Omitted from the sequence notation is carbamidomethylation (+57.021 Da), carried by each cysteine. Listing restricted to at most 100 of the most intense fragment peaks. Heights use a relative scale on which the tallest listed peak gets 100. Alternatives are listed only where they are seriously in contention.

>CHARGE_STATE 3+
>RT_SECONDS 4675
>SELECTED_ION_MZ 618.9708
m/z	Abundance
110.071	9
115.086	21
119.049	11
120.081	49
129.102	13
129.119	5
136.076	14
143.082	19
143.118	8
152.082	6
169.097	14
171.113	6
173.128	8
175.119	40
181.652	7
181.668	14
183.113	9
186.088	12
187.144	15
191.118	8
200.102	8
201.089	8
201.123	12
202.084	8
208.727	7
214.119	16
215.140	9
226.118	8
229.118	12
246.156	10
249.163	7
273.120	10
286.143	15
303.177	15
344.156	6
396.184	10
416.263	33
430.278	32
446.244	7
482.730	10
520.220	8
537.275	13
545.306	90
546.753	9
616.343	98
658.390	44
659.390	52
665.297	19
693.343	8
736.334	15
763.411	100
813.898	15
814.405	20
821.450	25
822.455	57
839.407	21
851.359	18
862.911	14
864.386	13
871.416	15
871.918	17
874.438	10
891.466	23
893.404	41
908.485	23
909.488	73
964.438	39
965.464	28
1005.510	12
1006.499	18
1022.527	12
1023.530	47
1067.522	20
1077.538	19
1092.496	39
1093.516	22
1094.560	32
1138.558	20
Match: IDYRDTEAQFAELQR (confidence 0.99)
Modified residues: none; Precursor error: -0.1 ppm; Bond coverage: 10 of 14; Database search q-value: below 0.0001; Protein match: Uncharacterized protein Rv1260 (Rv1260, P9WM51); Position in protein: 230-244; Neutral mass: 1853.891 Da; Order not fixed by the main ion series: Y3-E7
Fragment ions: y1 (175.119), y2 (303.177), y3 (416.263), y4 (545.306), y5 (616.343), y6 (763.411), y7 (891.466), y7(2+) (446.244), y13(2+) (813.898), y14(2+) (871.416), b2 (229.118), b7 (893.404), b8 (964.438), b9 (1092.496), b9(2+) (546.753), y7-NH3 (874.438), y9-H2O(2+) (537.275), a2 (201.123), AQ internal (200.102), EA internal (201.089), imm F (120.081), imm Y (136.076), y13(2+) M+1 (814.405), y14(2+) M+1 (871.918)

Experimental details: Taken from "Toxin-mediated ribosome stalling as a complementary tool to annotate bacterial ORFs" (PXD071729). The sample derives from Mycobacterium tuberculosis H37Rv. Protease used: trypsin. Data acquired on Orbitrap Eclipse.